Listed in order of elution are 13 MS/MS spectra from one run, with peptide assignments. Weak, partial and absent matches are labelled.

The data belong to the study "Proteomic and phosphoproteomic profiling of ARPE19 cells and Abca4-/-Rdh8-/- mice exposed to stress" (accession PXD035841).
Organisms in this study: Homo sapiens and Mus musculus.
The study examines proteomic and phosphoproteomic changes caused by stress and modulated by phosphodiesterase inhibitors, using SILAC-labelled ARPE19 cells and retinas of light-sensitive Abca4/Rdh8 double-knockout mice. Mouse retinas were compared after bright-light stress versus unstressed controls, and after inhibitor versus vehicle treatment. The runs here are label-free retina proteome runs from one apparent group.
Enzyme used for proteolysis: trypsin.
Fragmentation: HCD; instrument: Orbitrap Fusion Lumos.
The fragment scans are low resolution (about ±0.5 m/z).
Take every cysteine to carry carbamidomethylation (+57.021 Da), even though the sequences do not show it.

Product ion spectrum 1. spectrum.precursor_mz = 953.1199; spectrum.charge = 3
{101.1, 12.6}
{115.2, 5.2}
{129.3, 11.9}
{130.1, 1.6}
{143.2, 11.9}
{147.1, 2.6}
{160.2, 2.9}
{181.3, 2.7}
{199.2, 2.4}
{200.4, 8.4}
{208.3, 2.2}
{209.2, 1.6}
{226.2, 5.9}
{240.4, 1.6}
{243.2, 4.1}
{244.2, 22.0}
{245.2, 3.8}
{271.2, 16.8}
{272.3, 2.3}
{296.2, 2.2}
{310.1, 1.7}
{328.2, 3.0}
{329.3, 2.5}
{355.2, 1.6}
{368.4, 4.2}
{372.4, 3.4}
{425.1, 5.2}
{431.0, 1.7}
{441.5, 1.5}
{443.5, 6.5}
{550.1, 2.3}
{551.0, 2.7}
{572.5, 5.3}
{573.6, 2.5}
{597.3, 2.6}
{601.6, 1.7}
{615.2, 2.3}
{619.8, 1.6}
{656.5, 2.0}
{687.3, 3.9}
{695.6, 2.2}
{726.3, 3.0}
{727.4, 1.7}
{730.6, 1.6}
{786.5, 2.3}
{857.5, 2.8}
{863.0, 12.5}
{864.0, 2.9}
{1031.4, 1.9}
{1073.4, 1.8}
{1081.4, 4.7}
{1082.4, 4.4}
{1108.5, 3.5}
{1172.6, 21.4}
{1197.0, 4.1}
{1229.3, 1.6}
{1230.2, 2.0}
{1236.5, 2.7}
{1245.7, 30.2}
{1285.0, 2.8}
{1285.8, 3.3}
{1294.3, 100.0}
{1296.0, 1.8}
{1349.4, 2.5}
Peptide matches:
- AAQPPTETAESSQ[+0.9840]AEEEKDAVDEAKPK (confidence 50%)
- AAQPPTETAESSQAEEEKDAVDEAKPK selected as M+1 (confidence 35%)
Deamidation and a 13C precursor both add about 1 Da.
Annotated peaks under the best match:
ion	m/z
a2	115.2
y1-H2O	129.3
b2	143.2
y1	147.1
y2-H2O	226.2
a3	243.2
y2	244.2
b3	271.2
b4	368.4
y3	372.4
y4	443.5
y10^2	551.0
y5	572.5
y5 isotope	573.6
y6	687.3
b7	695.6
y7	786.5
y8	857.5
y22^2	1197.0
y23^2	1245.7
y24^2	1294.3

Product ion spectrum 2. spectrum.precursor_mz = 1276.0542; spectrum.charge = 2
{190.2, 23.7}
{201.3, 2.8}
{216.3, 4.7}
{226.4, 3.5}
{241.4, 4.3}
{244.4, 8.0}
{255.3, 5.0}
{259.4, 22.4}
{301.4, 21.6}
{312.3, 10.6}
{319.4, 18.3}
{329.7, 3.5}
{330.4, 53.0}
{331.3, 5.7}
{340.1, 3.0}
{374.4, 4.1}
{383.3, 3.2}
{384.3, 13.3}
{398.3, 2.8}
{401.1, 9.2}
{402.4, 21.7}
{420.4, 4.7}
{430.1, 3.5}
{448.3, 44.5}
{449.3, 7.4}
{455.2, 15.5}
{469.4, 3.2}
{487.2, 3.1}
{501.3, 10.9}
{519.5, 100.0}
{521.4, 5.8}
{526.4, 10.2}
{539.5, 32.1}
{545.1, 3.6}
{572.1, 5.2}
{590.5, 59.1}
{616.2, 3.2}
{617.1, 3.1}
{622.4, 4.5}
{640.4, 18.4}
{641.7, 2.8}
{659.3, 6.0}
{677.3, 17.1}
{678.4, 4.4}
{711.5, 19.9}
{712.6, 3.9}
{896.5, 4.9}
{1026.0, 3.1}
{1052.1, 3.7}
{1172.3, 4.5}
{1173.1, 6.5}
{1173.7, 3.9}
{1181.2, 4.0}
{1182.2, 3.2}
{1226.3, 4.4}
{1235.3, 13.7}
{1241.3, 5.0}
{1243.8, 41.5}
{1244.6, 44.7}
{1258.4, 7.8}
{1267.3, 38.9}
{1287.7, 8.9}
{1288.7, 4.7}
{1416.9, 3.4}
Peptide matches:
- [+43.0058]-M[+15.9949]EEAASQSLEEDFEGQATHTGPK (confidence 80%)
Annotated peaks:
ion	m/z
y2-H2O	226.4
y2	244.4
y3	301.4
y4-H2O	384.3
y4	402.4
b3	449.3
y5-H2O	521.4
y5	539.5
y6-H2O	622.4
y6	640.4
b6	678.4
y7	711.5
y7 isotope	712.6
y9	896.5
y20^2	1052.1
y22^2	1181.2
precursor-H2O^2	1267.3
y12	1287.7
y12 isotope	1288.7

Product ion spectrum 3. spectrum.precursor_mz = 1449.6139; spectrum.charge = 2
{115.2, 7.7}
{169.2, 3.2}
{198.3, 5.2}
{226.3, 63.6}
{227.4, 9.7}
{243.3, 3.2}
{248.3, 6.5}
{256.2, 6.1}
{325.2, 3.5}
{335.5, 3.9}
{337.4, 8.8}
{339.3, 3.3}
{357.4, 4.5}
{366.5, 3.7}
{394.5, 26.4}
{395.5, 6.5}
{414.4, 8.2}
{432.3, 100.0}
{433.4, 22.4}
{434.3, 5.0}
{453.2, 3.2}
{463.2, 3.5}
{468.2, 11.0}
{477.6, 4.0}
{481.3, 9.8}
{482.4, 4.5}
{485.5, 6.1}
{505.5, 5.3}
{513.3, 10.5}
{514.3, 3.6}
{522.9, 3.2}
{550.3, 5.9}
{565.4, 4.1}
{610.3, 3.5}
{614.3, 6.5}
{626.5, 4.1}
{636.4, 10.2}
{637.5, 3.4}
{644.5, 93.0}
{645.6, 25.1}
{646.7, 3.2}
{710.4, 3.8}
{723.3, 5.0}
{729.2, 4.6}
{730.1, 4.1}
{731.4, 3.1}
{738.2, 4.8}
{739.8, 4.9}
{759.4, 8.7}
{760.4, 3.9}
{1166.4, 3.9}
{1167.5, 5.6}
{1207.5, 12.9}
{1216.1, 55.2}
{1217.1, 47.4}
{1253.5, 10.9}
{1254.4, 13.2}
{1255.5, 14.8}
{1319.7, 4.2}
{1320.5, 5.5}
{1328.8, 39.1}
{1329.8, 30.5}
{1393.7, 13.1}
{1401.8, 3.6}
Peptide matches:
- [+43.0058]-AEPQPASSGLTDETAFSCCSDPDPSTK (confidence 30%)
Annotated peaks:
ion	m/z
b1	115.2
b2-H2O	226.3
y2	248.3
y4-H2O	414.4
y4	432.3
y4 isotope	433.4
y6	644.5
y6 isotope	645.6
y7	759.4
y7 isotope	760.4
y10	1166.4
y11	1253.5

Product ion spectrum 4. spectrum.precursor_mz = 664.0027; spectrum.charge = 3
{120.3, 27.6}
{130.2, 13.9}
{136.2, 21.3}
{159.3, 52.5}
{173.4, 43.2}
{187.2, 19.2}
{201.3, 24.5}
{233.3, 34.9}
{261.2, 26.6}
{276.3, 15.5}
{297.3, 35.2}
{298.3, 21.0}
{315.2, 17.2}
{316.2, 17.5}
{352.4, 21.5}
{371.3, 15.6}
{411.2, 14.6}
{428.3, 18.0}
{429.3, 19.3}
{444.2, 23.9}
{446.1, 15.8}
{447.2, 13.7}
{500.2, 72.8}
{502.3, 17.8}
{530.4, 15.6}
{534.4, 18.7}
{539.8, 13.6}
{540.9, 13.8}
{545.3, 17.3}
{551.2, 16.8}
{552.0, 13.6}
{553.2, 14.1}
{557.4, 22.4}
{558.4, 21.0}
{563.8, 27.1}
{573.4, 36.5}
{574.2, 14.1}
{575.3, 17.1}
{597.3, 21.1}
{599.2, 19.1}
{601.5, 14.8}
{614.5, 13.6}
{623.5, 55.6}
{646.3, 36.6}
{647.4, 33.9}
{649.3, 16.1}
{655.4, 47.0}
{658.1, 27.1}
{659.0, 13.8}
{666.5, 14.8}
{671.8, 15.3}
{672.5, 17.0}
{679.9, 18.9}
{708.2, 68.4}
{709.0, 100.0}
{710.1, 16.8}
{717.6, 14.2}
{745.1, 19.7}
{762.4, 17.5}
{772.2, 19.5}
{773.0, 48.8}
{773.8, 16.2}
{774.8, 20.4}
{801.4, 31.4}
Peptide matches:
- EANMEGIVTIMGLKPETR[+0.9840] (confidence 30%)
Annotated peaks:
ion	m/z
b2	201.3
b3	315.2
b4	446.1
b5	575.3
y11^2	623.5
y12^2	679.9
y13^2	708.2
y14^2	773.0
y7	801.4

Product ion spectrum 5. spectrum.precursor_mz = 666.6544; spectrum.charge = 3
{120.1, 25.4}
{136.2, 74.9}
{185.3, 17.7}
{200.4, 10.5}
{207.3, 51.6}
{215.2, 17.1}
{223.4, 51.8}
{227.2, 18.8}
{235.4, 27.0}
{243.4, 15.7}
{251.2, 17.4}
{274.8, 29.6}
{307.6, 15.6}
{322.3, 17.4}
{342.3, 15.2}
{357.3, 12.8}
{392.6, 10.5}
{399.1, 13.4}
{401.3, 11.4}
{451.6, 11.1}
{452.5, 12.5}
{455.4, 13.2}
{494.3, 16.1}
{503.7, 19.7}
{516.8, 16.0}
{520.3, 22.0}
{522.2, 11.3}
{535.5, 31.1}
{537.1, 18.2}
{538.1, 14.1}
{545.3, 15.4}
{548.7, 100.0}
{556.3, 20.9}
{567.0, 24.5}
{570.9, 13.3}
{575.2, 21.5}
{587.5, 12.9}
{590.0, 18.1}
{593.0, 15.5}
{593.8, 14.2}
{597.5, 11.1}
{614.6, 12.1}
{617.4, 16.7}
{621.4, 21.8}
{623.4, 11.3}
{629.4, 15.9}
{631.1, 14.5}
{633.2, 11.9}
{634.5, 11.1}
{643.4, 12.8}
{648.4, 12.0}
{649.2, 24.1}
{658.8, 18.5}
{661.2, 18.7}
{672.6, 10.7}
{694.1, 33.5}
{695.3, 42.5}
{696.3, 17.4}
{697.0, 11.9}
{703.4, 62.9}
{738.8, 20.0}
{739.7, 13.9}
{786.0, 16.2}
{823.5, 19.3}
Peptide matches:
- SYTGLAPGYTYQFPEFR selected as M+1 (confidence 85%)
Theoretical neutral mass: 1995.9367 Da; Stretches of unproven order: S1-Y2, T3-L5, A6-Q12, P14-E15, F16-R17
Annotated peaks:
ion	m/z
immonium F	120.1
immonium Y	136.2
a2	223.4
b2	251.2
y2	322.3
b5	522.2
y8-H2O^2	535.5
y4	548.7
y11-H2O^2	694.1
y5	695.3
y5 isotope	696.3
y6 or y14^2	823.5

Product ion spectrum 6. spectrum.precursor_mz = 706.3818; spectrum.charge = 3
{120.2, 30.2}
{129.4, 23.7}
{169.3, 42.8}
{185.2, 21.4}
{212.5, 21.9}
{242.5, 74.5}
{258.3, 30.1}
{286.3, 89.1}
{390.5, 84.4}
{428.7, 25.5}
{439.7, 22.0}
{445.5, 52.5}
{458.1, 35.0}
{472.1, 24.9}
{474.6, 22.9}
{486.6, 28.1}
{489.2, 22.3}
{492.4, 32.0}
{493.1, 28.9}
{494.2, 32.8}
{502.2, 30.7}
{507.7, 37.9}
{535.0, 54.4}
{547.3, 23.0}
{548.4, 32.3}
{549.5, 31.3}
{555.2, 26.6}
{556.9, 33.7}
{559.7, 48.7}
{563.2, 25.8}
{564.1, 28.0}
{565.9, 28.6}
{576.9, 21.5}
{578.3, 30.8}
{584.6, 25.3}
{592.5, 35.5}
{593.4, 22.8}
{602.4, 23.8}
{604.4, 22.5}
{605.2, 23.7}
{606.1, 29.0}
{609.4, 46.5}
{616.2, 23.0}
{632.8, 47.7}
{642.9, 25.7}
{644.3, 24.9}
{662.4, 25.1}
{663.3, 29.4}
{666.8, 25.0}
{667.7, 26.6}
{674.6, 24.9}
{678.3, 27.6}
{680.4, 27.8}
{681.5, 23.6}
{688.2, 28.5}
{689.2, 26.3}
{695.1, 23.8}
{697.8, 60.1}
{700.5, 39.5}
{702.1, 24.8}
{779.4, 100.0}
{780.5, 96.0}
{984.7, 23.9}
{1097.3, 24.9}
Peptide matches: no confident match

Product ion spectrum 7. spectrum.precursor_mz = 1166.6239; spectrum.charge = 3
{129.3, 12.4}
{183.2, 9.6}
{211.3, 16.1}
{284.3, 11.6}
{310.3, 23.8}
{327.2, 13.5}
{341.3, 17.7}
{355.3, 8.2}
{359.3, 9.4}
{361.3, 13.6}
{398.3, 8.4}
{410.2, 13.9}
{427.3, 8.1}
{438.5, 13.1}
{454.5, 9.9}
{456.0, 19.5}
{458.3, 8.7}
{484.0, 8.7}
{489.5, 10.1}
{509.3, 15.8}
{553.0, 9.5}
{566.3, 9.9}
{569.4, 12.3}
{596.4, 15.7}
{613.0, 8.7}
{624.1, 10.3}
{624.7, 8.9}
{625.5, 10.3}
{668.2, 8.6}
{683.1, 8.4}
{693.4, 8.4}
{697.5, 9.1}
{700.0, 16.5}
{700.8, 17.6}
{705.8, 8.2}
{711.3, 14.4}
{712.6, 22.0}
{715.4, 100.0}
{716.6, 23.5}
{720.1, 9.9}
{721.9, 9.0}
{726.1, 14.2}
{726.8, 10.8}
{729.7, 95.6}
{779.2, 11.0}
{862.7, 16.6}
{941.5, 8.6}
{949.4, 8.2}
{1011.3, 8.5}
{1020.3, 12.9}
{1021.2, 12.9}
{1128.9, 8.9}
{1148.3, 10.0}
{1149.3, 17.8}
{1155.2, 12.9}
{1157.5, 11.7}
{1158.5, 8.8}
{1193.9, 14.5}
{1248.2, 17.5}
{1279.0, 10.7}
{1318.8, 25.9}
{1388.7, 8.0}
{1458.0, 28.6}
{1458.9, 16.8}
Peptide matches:
- IKQESNQIGPEGGILSSTTVPLVQASFPEGALTK selected as M+1 (confidence 55%)
- IKQESNQIGPEGGILSSTTVPLVQ[+0.9840]ASFPEGALTK (confidence 30%)
Annotated peaks under the best match:
ion	m/z
y3	361.3
y5	489.5
b5-NH3	569.4
b11^2	613.0
y12^2	624.7
y7-H2O	697.5
y7	715.4
y7 isotope	716.6
b14^2	726.8
y14^2	729.7
y15^2	779.2
y8	862.7
b8	941.5
y9	949.4
y26^2	1279.0
y14	1458.0
y14 isotope	1458.9

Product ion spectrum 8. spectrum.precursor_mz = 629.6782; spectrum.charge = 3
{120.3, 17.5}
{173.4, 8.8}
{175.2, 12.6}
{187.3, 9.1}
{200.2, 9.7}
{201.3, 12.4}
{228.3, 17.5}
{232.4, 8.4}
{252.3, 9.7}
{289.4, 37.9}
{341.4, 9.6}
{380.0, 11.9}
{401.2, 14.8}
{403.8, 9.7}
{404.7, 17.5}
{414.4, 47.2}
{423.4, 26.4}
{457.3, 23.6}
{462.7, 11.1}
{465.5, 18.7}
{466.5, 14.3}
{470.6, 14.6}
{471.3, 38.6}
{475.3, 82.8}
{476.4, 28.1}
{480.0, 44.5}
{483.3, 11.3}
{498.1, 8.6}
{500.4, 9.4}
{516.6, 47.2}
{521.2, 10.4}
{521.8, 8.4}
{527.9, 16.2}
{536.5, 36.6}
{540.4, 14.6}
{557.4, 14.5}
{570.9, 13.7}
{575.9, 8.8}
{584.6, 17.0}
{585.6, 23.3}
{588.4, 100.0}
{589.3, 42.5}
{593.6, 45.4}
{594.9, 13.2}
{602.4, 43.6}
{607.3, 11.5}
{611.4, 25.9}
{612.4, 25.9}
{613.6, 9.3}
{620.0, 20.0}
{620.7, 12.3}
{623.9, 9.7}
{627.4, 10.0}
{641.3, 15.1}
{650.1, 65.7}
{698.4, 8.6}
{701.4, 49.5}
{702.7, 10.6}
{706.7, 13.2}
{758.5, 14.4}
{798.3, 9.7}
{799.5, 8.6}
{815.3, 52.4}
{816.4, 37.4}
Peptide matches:
- GGHPPAIQSLIN[+0.9840]LLADNR (confidence 60%)
- GGHPPAIQSLINLLADNR selected as M+1 (confidence 35%)
Deamidation and a 13C precursor both add about 1 Da.
Annotated peaks under the best match:
ion	m/z
y1 or b4^2	175.2
y2	289.4
b9-H2O^2	414.4
b9^2	423.4
y4-H2O	457.3
y8^2	465.5
y4	475.3
y4 isotope	476.4
b10^2	480.0
y9^2	521.8
b11^2	536.5
y5	588.4
y5 isotope	589.3
b12^2	593.6
precursor-H2O^3	623.9
y6	701.4
b8	758.5
y7	816.4

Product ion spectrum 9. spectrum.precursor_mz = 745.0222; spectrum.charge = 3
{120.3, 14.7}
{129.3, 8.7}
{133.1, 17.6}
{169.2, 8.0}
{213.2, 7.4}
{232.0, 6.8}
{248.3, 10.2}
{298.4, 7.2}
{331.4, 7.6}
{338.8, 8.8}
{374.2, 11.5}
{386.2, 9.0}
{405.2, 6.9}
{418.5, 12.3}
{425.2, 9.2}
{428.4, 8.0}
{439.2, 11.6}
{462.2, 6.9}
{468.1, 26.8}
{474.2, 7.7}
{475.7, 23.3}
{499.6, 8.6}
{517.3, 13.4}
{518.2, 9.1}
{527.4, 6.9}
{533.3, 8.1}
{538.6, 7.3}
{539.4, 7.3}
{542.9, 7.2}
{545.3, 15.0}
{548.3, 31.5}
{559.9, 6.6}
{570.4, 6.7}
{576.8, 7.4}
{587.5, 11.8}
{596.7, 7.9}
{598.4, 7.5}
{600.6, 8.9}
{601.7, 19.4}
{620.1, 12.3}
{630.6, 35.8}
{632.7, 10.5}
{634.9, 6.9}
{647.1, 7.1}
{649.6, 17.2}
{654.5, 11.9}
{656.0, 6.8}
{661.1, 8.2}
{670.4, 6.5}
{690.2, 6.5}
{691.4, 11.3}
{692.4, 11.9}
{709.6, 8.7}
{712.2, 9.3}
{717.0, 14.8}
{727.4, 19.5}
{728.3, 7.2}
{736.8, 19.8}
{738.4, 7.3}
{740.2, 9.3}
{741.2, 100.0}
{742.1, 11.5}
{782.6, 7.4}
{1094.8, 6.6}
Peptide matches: not identified

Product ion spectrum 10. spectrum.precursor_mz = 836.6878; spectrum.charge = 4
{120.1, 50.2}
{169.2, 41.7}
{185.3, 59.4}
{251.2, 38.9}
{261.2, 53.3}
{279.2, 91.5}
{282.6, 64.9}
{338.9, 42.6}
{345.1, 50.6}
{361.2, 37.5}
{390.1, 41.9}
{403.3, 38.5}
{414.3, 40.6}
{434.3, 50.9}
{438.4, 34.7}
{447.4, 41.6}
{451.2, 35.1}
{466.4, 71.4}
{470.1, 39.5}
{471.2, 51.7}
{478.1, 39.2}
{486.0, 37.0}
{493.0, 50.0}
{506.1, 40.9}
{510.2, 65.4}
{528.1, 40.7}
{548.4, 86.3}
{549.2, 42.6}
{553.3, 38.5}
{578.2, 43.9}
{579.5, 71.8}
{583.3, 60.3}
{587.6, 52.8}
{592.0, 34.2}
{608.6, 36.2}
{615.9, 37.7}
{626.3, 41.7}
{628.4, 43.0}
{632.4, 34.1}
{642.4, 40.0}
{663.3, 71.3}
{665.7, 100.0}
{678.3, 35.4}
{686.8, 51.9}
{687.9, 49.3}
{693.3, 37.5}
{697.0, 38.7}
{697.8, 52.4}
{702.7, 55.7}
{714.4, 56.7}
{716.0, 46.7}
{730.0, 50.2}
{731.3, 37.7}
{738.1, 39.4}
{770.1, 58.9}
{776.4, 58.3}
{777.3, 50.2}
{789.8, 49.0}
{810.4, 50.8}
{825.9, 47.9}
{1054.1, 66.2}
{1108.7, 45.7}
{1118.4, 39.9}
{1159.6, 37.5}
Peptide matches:
- IAPALISSGISVVEQEKLDNLM[+15.9949]LELDGTENK selected as M+1 (confidence 45%)
- IAPALISSGISVVEQEKLDN[+0.9840]LM[+15.9949]LELDGTENK (confidence 15%)
- IAPALISSGISVVEQ[+0.9840]EKLDNLM[+15.9949]LELDGTENK (confidence 10%)
- IAPALISSGLSVVEQ[+0.9840]EKLDNLM[+15.9949]LELDGTENK (confidence 10%)
Annotated peaks under the best match:
ion	m/z
y2	261.2
b5	466.4
y5	548.4
b6	579.5
y6	663.3
y7	776.4

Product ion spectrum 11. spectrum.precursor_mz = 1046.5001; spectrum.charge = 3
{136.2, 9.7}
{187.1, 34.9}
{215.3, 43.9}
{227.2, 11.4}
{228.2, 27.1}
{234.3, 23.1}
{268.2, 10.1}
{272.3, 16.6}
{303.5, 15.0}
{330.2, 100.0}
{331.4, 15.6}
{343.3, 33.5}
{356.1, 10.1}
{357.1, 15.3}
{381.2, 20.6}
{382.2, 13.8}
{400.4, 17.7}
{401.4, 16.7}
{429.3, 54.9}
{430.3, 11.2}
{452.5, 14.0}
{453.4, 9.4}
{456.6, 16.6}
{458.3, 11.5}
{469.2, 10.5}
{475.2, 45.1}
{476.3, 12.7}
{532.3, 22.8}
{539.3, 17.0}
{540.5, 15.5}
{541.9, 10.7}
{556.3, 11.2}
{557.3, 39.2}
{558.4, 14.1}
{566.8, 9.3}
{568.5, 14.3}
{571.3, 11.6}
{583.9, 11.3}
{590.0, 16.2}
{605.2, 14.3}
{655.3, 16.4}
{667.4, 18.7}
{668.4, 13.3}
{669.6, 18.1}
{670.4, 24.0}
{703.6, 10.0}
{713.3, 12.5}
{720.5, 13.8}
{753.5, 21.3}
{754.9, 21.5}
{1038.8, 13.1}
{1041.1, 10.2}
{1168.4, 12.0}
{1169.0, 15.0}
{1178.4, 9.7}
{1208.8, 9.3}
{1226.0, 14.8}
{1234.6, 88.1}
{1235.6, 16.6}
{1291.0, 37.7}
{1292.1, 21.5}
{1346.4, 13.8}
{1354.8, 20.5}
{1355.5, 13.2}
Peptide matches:
- DVDVQIDQESYLPEDIAGGVEIYNGDRK (confidence 90%)
Theoretical neutral mass: 3136.4837 Da; Stretches of unproven order: D1-D3, D7-N24, G25-D26, R27-K28
Annotated peaks:
ion	m/z
immonium Y	136.2
a2	187.1
b2 or b4^2	215.3
y2	303.5
b3	330.2
y3-H2O	400.4
b4	429.3
b4 isotope	430.3
y4-NH3	458.3
y4	475.2
y4 isotope	476.3
b5-H2O	539.3
b5	557.3
b5 isotope	558.4
y5-H2O	571.3
b6	670.4
y22^2	1234.6
y23^2	1291.0
y24^2	1355.5

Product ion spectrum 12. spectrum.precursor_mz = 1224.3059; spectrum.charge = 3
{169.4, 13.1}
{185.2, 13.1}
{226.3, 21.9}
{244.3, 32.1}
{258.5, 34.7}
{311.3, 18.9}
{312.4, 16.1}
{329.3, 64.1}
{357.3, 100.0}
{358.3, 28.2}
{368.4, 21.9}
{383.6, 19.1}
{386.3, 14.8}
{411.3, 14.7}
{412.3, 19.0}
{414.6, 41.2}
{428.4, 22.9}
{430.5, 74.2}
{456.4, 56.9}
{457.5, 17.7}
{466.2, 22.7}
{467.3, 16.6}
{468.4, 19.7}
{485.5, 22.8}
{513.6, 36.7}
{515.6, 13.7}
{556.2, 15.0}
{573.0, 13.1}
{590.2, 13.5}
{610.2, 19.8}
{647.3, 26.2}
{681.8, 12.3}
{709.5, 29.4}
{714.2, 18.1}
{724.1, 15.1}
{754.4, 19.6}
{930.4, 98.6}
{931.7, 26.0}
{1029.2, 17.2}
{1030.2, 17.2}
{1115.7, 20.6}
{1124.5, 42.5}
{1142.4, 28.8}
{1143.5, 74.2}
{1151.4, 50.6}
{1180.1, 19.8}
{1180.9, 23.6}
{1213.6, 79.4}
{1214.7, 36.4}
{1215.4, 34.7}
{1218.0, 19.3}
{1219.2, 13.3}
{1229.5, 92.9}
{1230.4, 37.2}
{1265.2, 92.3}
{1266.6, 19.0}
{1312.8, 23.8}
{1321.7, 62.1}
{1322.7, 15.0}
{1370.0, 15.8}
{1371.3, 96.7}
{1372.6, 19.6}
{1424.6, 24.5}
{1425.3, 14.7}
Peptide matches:
- VSGLVGPVNPAACRPAELLAQEAGVALVPWGCPGTR selected as M+1 (confidence 50%)
- VSGLVGPVNPAACRPAELLAQ[+0.9840]EAGVALVPWGCPGTR (confidence 20%)
- VSGLVGPVN[+0.9840]PAACRPAELLAQEAGVALVPWGCPGTR (confidence 10%)
Annotated peaks under the best match:
ion	m/z
b3-H2O	226.3
b3	244.3
b4	357.3
b4 isotope	358.3
y4-H2O or b9^2	412.3
a5	428.4
y4	430.5
b5	456.4
b5 isotope	457.5
a6	485.5
b6	513.6
y9^2	515.6
y5	590.2
b7	610.2
y6	647.3
b8	709.5
y8	930.4
b22^2	1115.7
b23-H2O^2 or y10	1142.4
b23^2	1151.4
b24^2	1180.1
y11	1213.6
y11 isotope	1214.7
precursor-H2O^3	1218.0
b25^2	1229.5
y12	1312.8
b27^2	1321.7
y13	1370.0
y27^2	1424.6

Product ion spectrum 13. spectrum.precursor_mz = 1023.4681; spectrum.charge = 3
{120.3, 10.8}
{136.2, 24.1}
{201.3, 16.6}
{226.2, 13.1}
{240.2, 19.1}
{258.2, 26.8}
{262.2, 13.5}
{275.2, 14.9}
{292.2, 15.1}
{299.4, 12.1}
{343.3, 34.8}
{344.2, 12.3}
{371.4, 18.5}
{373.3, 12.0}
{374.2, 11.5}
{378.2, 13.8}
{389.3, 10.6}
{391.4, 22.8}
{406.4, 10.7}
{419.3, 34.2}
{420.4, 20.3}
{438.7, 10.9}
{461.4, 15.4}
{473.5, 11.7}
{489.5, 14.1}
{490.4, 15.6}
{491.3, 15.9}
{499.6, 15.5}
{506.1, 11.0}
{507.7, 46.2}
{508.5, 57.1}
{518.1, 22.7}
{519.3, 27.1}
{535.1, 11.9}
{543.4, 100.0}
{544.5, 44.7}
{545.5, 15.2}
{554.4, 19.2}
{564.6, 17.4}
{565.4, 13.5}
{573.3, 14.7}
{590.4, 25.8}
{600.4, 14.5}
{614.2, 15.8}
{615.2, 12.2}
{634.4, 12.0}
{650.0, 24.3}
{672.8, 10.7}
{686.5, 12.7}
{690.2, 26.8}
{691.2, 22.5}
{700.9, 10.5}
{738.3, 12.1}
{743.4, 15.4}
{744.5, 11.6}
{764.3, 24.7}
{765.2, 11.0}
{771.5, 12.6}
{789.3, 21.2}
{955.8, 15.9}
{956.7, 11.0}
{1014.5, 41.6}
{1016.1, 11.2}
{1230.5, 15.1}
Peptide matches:
- QYVDQFGFDVVTCCGYLPQVNDWQK selected as M+2 (confidence 90%)
Theoretical neutral mass: 3065.3688 Da; Stretches of unproven order: Q1-Y2, V3-D4, F6-L17, P18-Q19, N21-D22, Q24-K25
Annotated peaks:
ion	m/z
immonium Y	136.2
y2	275.2
b2	292.2
y3	461.4
b4	506.1
y8^2	507.7
b5	634.4
y5	690.2
b6-NH3	764.3
b6-NH3 isotope	765.2
b13-H2O^2 or y6-H2O	771.5
y6	789.3
y8	1014.5